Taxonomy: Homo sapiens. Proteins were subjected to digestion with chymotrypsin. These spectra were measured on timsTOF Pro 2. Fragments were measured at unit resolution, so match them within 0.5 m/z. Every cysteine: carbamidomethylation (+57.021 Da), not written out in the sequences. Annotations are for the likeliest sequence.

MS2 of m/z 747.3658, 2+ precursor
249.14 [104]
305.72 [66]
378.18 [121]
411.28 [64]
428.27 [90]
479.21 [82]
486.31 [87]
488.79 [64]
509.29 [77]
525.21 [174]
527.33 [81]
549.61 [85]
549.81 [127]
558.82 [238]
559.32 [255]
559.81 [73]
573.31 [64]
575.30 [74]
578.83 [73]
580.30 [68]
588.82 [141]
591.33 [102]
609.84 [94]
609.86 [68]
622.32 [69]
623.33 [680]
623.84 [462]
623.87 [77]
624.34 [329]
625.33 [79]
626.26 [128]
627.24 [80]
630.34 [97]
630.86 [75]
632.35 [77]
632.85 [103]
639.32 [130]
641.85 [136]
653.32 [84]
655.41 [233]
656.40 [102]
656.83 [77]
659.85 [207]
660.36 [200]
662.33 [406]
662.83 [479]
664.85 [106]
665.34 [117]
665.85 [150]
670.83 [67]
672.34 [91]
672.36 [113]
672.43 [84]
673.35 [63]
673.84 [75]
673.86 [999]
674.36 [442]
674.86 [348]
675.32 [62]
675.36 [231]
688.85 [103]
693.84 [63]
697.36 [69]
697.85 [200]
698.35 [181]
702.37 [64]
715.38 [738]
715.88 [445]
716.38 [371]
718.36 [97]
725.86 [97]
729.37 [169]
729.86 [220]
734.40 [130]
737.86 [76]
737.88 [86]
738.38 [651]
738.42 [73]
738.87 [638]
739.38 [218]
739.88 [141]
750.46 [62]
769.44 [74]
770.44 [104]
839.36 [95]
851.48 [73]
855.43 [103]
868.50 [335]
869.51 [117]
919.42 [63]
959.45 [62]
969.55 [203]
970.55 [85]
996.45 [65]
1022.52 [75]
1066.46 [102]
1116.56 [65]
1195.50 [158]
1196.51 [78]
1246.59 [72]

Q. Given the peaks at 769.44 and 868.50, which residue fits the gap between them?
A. The gap is 99.06, which matches valine (V), residue mass 99.07.

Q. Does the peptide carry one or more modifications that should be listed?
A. Yes, the following: oxidation on M10.

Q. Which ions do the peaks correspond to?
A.
249.14  y(2)+ +TE
378.18  y(3)+ +E
525.21  y(4)+ +M[Oxidation]
626.26  y(5)+ +T
839.36  y(7)+ +NV
1066.46  y(9)+ +AR
1195.50  y(10)+ +E
662.33  y(11)++ +K
697.85  y(12)++ +A
428.27  b(4)+
655.41  b(6)+ +AR
769.44  b(7)+ +N
868.50  b(8)+ +V
969.55  b(9)+ +T
1116.56  b(10)+ +M[Oxidation]
623.33  b(11)++ +E
673.86  b(12)++ +T
411.28  b(4)-NH3+
851.48  b(8)-NH3+
738.38  precursor-H2O++
656.40  b(6)+ isotope
869.51  b(8)+ isotope
970.55  b(9)+ isotope
1196.51  y(10)+ isotope

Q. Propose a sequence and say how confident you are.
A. VAKEARNVTM[Oxidation]ETE
Match confidence: 99%
Runners-up: nothing close

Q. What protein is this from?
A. Signal recognition particle 9 kDa protein (SRP9, P49458), residues 74 to 86.

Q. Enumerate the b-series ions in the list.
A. b4, b6, b7, b8, b9, b10, b11 and b12.